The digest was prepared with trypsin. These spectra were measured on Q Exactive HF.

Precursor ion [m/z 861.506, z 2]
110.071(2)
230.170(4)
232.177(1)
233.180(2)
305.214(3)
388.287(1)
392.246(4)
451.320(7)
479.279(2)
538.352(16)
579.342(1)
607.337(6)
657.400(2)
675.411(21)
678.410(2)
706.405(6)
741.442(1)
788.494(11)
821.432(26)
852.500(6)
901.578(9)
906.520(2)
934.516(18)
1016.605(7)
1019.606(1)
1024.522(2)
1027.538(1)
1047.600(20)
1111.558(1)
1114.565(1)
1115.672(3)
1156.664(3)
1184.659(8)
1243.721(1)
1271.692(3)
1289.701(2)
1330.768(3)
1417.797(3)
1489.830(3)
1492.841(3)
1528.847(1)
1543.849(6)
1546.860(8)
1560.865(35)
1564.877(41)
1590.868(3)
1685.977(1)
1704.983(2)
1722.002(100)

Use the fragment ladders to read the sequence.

Converting the precursor at m/z 861.506 (2+) to neutral mass gives 1720.997 Da.

Take water plus a proton (19.018) as the start and read the y series from the C-terminus:
y1 451.320: +432.302 = K(+304.21)
y2 538.352: +87.032 = S
y3 675.411: +137.059 = H
y4 788.494: +113.083 = L/I
y5 901.578: +113.084 = L/I
y6 1016.605: +115.027 = D
y7 1115.672: +99.067 = V
y8 1243.721: +128.049 = Q
y9 1330.768: +87.047 = S
What is left from the last y ion to MH+: 391.24 = S with the terminal +304.21

We read the b series from the N-terminus, starting from a proton (1.007):
b1 392.246: +391.239 = S with the terminal +304.21
b2 479.279: +87.033 = S
b3 607.337: +128.058 = Q
b4 706.405: +99.068 = V
b5 821.432: +115.027 = D
b6 934.516: +113.084 = L/I
b7 1047.600: +113.084 = L/I
b8 1184.659: +137.059 = H
b9 1271.692: +87.033 = S
Beyond the last b ion, up to the whole peptide (MH+, less water): 432.30 = K(+304.21)

The peptide assignment is (+304.21)-SSQVDILHSK(+304.21), for which the calculated mass is 1720.997 Da. These steps cannot tell L from I.

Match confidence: 99%
Peak annotations: 1722.002 -> p, 821.432 -> b5, 675.411 -> y3, 1047.600 -> b7, 934.516 -> b6, 538.352 -> y2, 788.494 -> y4, 901.578 -> y5, 1184.659 -> b8, 451.320 -> y1, 1016.605 -> y6, 852.500 -> p-H2O²⁺, 607.337 -> b3, 706.405 -> b4, 392.246 -> b1, 305.214 -> intact tag, 1115.672 -> y7, 1271.692 -> b9, 1156.664 -> a8, 1330.768 -> y9, 110.071 -> immonium H, 906.520 -> a6, 479.279 -> b2, 657.400 -> y3-H2O, 678.410 -> a4, 579.342 -> a3, 1019.606 -> a7, 1243.721 -> y8